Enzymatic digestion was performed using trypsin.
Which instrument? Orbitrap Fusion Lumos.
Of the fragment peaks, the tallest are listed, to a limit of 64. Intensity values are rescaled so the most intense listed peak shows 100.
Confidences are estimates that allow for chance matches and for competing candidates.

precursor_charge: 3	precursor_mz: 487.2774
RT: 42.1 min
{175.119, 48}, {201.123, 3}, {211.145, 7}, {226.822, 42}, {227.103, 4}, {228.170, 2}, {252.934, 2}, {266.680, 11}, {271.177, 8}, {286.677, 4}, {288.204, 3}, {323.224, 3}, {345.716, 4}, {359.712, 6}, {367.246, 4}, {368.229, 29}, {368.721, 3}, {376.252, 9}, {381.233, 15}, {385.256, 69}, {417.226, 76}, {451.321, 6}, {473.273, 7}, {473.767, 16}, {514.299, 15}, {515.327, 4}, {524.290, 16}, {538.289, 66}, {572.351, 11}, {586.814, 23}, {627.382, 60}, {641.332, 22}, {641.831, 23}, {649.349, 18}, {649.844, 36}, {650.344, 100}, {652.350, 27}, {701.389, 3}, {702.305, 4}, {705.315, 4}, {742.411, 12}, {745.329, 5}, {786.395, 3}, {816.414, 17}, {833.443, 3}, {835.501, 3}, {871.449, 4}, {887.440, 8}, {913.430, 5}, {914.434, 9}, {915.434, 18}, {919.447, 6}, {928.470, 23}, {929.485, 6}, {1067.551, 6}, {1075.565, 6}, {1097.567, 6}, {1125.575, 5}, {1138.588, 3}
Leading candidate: (tmtpro)-ARGEDIEPLR
P(correct): 0.99
Elemental formula: C56[13C]7H107N17[15N]2O20; Calculated mass: 1458.8115 Da; Mass error: -0.8 ppm; Explained intensity: 57%; Backbone bonds with an ion: 9 of 9; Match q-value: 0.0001
Peak annotations:
175.119 → y1
211.145 → int PL
227.103 → int EP
266.680 → b2++
271.177 → y2-NH3
286.677 → b3-NH3++
288.204 → y2
359.712 → b4++
367.246 → y3-H2O
368.229 → y3-NH3
376.252 → b1
385.256 → y3
417.226 → b5++
473.767 → b6++
514.299 → y4
515.327 → b2-NH3
538.289 → b7++
572.351 → b3-NH3
586.814 → b8++
627.382 → y5
701.389 → b4-NH3
742.411 → y6
816.414 → b5-NH3
833.443 → b5
871.449 → y7
928.470 → y8
1067.551 → y9-NH3
1075.565 → b7